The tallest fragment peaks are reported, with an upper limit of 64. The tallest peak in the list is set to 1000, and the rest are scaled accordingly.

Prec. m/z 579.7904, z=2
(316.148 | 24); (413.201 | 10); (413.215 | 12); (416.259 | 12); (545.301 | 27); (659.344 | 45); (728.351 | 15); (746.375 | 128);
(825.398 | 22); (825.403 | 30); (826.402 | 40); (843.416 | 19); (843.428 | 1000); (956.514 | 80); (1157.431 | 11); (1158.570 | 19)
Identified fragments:
416.259 → y3 +QIR
545.301 → y4 +E
659.344 → y5 +N
746.375 → y6 +S
843.428 → y7 +P
956.514 → y8 +I
316.148 → b3 +SDI
413.201 → b4 +P
826.402 → y7-NH3
413.215 → y7-H2O++
1158.570 → p
Rank 1: SDIPSNEQIR (prob. 0.99)
Calculated mass: 1157.5677 Da
Explained intensity: 93%
Cleavages seen: 6 of 9
Species: Akkermansia muciniphila

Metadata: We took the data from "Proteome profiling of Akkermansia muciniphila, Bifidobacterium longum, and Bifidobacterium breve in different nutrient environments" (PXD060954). Sample species: Akkermansia muciniphila ATCC BAA-835. The peptides result from digestion with trypsin. Acquisition was done on timsTOF Pro.